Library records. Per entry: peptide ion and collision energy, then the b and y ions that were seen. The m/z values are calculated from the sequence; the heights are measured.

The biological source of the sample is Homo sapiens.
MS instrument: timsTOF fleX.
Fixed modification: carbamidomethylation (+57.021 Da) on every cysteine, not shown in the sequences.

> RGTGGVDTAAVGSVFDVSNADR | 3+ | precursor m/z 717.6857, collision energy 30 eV
- m/z 361.183, height 218, annotation y3
- m/z 408.204, height 360, annotation b9++
- m/z 429.220, height 260, annotation b5
- m/z 443.723, height 314, annotation b10++
- m/z 462.215, height 356, annotation y8++
- m/z 475.226, height 586, annotation y4
- m/z 493.257, height 1000, annotation b11++
- m/z 511.749, height 303, annotation y9++
- m/z 521.767, height 238, annotation b12++
- m/z 528.289, height 103, annotation b6
- m/z 562.258, height 379, annotation y5
- m/z 565.283, height 625, annotation b13++
- m/z 583.775, height 410, annotation y11++
- m/z 614.818, height 253, annotation b14++
- m/z 633.310, height 218, annotation y12++
- m/z 643.316, height 115, annotation b7
- m/z 661.326, height 567, annotation y6
- m/z 744.363, height 238, annotation b8
- m/z 745.865, height 322, annotation b16++
- m/z 776.353, height 881, annotation y7
- m/z 795.400, height 349, annotation b17++
- m/z 812.384, height 192, annotation y16++
- m/z 815.401, height 291, annotation b9
- m/z 886.438, height 590, annotation b10
- m/z 923.422, height 805, annotation y8
- m/z 931.456, height 226, annotation b20++
- m/z 985.506, height 119, annotation b11
- m/z 1022.490, height 172, annotation y9
- m/z 1042.528, height 203, annotation b12
- m/z 1109.522, height 222, annotation y10
- m/z 1129.560, height 130, annotation b13
- m/z 1166.544, height 291, annotation y11
- m/z 1228.628, height 418, annotation b14
- m/z 1265.612, height 253, annotation y12
- m/z 1336.649, height 96, annotation y13

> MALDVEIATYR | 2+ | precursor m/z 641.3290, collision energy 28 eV
- m/z 203.085, height 53, annotation b2
- m/z 316.169, height 103, annotation b3
- m/z 338.182, height 123, annotation y2
- m/z 431.196, height 292, annotation b4
- m/z 439.230, height 207, annotation y3
- m/z 510.267, height 353, annotation y4
- m/z 530.264, height 179, annotation b5
- m/z 623.351, height 449, annotation y5
- m/z 659.307, height 310, annotation b6
- m/z 752.394, height 1000, annotation y6
- m/z 772.391, height 165, annotation b7
- m/z 843.428, height 77, annotation b8
- m/z 851.462, height 500, annotation y7
- m/z 944.476, height 40, annotation b9
- m/z 966.489, height 659, annotation y8
- m/z 1079.573, height 516, annotation y9
- m/z 1150.610, height 165, annotation y10

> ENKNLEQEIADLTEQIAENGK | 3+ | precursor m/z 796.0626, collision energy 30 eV
- m/z 318.177, height 489, annotation y3
- m/z 380.203, height 483, annotation y7++
- m/z 428.712, height 368, annotation b7++
- m/z 444.725, height 512, annotation y8++
- m/z 447.220, height 454, annotation y4
- m/z 486.231, height 460, annotation b4
- m/z 493.233, height 471, annotation b8++
- m/z 495.249, height 856, annotation y9++
- m/z 518.257, height 552, annotation y5
- m/z 549.775, height 908, annotation b9++
- m/z 585.293, height 598, annotation b10++
- m/z 599.315, height 270, annotation b5
- m/z 609.304, height 408, annotation y11++
- m/z 631.341, height 155, annotation y6
- m/z 642.807, height 512, annotation b11++
- m/z 699.349, height 592, annotation b12++
- m/z 728.357, height 299, annotation b6
- m/z 749.873, height 454, annotation b13++
- m/z 759.400, height 1000, annotation y7
- m/z 814.394, height 552, annotation b14++
- m/z 856.416, height 213, annotation b7
- m/z 878.423, height 535, annotation b15++
- m/z 888.442, height 494, annotation y8
- m/z 894.437, height 247, annotation y16++
- m/z 934.965, height 517, annotation b16++
- m/z 970.484, height 638, annotation b17++
- m/z 985.458, height 195, annotation b8
- m/z 989.490, height 477, annotation y9
- m/z 1035.005, height 391, annotation b18++
- m/z 1092.027, height 333, annotation b19++
- m/z 1098.543, height 218, annotation b9
- m/z 1102.574, height 149, annotation y10
- m/z 1169.580, height 328, annotation b10
- m/z 1217.601, height 287, annotation y11
- m/z 1284.607, height 385, annotation b11
- m/z 1288.638, height 230, annotation y12

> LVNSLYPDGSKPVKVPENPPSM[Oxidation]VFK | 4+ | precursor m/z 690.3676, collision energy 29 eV
- m/z 527.319, height 346, annotation b5
- m/z 690.382, height 1000, annotation b6
- m/z 724.370, height 303, annotation y6
- m/z 792.926, height 373, annotation y14++
- m/z 856.974, height 481, annotation y15++
- m/z 986.514, height 222, annotation y18++
- m/z 1035.040, height 276, annotation y19++
- m/z 1064.508, height 243, annotation y9
- m/z 1116.572, height 346, annotation y20++
- m/z 1161.561, height 130, annotation y10
- m/z 1216.630, height 211, annotation y22++

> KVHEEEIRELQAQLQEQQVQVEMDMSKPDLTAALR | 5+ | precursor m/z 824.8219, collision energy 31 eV
- m/z 359.240, height 93, annotation y3
- m/z 428.748, height 418, annotation y8++
- m/z 430.277, height 184, annotation y4
- m/z 492.795, height 44, annotation y9++
- m/z 494.272, height 260, annotation b4
- m/z 511.275, height 240, annotation b8++
- m/z 531.325, height 218, annotation y5
- m/z 536.311, height 167, annotation y10++
- m/z 575.796, height 22, annotation b9++
- m/z 601.832, height 360, annotation y11++
- m/z 623.315, height 127, annotation b5
- m/z 632.338, height 144, annotation b10++
- m/z 644.409, height 84, annotation y6
- m/z 659.345, height 220, annotation y12++
- m/z 696.367, height 153, annotation b11++
- m/z 724.865, height 491, annotation y13++
- m/z 731.886, height 93, annotation b12++
- m/z 752.357, height 80, annotation b6
- m/z 759.436, height 236, annotation y7
- m/z 789.387, height 842, annotation y14++
- m/z 795.915, height 351, annotation b13++
- m/z 838.921, height 420, annotation y15++
- m/z 852.457, height 380, annotation b14++
- m/z 856.489, height 327, annotation y8
- m/z 902.950, height 573, annotation y16++
- m/z 916.487, height 184, annotation b15++
- m/z 952.484, height 1000, annotation y17++
- m/z 981.008, height 264, annotation b16++
- m/z 984.584, height 138, annotation y9
- m/z 1016.514, height 324, annotation y18++
- m/z 1021.543, height 102, annotation b8
- m/z 1045.037, height 182, annotation b17++
- m/z 1071.616, height 93, annotation y10
- m/z 1080.543, height 169, annotation y19++
- m/z 1109.067, height 378, annotation b18++
- m/z 1145.064, height 144, annotation y20++
- m/z 1158.601, height 202, annotation b19++
- m/z 1202.656, height 87, annotation y11
- m/z 1209.094, height 116, annotation y21++
- m/z 1222.630, height 120, annotation b20++
- m/z 1263.669, height 71, annotation b10
- m/z 1265.636, height 191, annotation y22++
- m/z 1272.164, height 144, annotation b21++

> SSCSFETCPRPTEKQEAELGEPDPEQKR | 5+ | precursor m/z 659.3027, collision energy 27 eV
- m/z 335.102, height 861, annotation b3
- m/z 435.227, height 1000, annotation y7++
- m/z 560.315, height 602, annotation y4
- m/z 657.368, height 824, annotation y5
- m/z 698.245, height 167, annotation b6
- m/z 749.363, height 639, annotation y13++
- m/z 772.395, height 639, annotation y6
- m/z 869.448, height 481, annotation y7
- m/z 1055.512, height 907, annotation y9
- m/z 1212.526, height 629, annotation b21++
- m/z 1247.603, height 83, annotation y21++

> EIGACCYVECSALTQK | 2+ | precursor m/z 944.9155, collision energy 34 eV
- m/z 275.171, height 287, annotation y2
- m/z 376.219, height 793, annotation y3
- m/z 647.372, height 747, annotation y6
- m/z 953.386, height 1000, annotation b8
- m/z 1513.612, height 782, annotation b13

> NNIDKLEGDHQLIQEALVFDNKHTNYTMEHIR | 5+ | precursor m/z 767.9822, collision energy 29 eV
- m/z 288.203, height 672, annotation y2
- m/z 425.262, height 260, annotation y3
- m/z 457.204, height 420, annotation b4
- m/z 568.770, height 479, annotation b10++
- m/z 582.777, height 706, annotation y9++
- m/z 632.799, height 866, annotation b11++
- m/z 685.345, height 462, annotation y5
- m/z 689.341, height 723, annotation b12++
- m/z 698.383, height 546, annotation b6
- m/z 745.884, height 765, annotation b13++
- m/z 772.375, height 151, annotation y12++
- m/z 786.393, height 353, annotation y6
- m/z 809.913, height 210, annotation b14++
- m/z 903.423, height 916, annotation y14++
- m/z 909.953, height 588, annotation b16++
- m/z 949.456, height 462, annotation y7
- m/z 952.957, height 840, annotation y15++
- m/z 966.495, height 1000, annotation b17++
- m/z 999.474, height 420, annotation b9
- m/z 1016.029, height 210, annotation b18++
- m/z 1109.539, height 361, annotation y18++

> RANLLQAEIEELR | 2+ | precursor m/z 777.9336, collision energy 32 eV
- m/z 288.203, height 682, annotation y2
- m/z 417.246, height 742, annotation y3
- m/z 568.357, height 833, annotation b5
- m/z 659.372, height 1000, annotation y5
- m/z 696.415, height 879, annotation b6
- m/z 896.495, height 758, annotation b8
- m/z 987.511, height 136, annotation y8
- m/z 1267.664, height 333, annotation b11
- m/z 1327.722, height 894, annotation y11

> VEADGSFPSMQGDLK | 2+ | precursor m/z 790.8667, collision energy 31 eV
- m/z 229.118, height 281, annotation b2
- m/z 415.182, height 671, annotation b4
- m/z 472.204, height 1000, annotation b5
- m/z 559.236, height 780, annotation b6
- m/z 560.304, height 293, annotation y5
- m/z 691.344, height 561, annotation y6
- m/z 706.304, height 512, annotation b7
- m/z 803.357, height 817, annotation b8
- m/z 875.429, height 890, annotation y8
- m/z 1021.430, height 744, annotation b10
- m/z 1022.498, height 890, annotation y9
- m/z 1109.530, height 329, annotation y10
- m/z 1149.488, height 634, annotation b11
- m/z 1281.578, height 585, annotation y12
- m/z 1352.615, height 720, annotation y13

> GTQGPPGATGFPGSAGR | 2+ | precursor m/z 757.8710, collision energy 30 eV
- m/z 344.156, height 1000, annotation b4
- m/z 544.284, height 703, annotation y6
- m/z 666.321, height 771, annotation b8
- m/z 691.352, height 973, annotation y7
- m/z 748.374, height 919, annotation y8
- m/z 824.390, height 500, annotation b10
- m/z 849.421, height 635, annotation y9
- m/z 971.458, height 459, annotation b11
- m/z 1074.533, height 689, annotation y12
- m/z 1171.585, height 973, annotation y13
- m/z 1212.564, height 351, annotation b14
- m/z 1340.623, height 811, annotation b16

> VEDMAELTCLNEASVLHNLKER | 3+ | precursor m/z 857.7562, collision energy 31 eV
- m/z 229.118, height 145, annotation b2
- m/z 344.145, height 426, annotation b3
- m/z 475.186, height 98, annotation b4
- m/z 546.223, height 271, annotation b5
- m/z 548.317, height 243, annotation y9++
- m/z 648.357, height 224, annotation y11++
- m/z 675.265, height 542, annotation b6
- m/z 705.378, height 495, annotation y12++
- m/z 761.920, height 63, annotation y13++
- m/z 788.349, height 309, annotation b7
- m/z 796.442, height 202, annotation y6
- m/z 841.936, height 460, annotation y14++
- m/z 889.397, height 224, annotation b8
- m/z 892.460, height 1000, annotation y15++
- m/z 949.002, height 492, annotation y16++
- m/z 956.943, height 331, annotation b17++
- m/z 1013.523, height 252, annotation y17++
- m/z 1049.042, height 432, annotation y18++
- m/z 1049.428, height 268, annotation b9
- m/z 1114.562, height 183, annotation y19++
- m/z 1162.512, height 155, annotation b10
- m/z 1172.075, height 177, annotation y20++
- m/z 1199.075, height 123, annotation b21++
- m/z 1236.597, height 186, annotation y21++

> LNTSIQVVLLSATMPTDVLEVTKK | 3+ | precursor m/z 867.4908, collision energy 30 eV
- m/z 329.182, height 1000, annotation b3
- m/z 756.425, height 662, annotation b7
- m/z 760.405, height 92, annotation y14++
- m/z 923.024, height 677, annotation y17++
- m/z 1036.587, height 323, annotation y19++
- m/z 1081.662, height 377, annotation b10
- m/z 1093.129, height 269, annotation y20++
- m/z 1129.646, height 369, annotation y10
- m/z 1136.645, height 546, annotation y21++
- m/z 1187.169, height 469, annotation y22++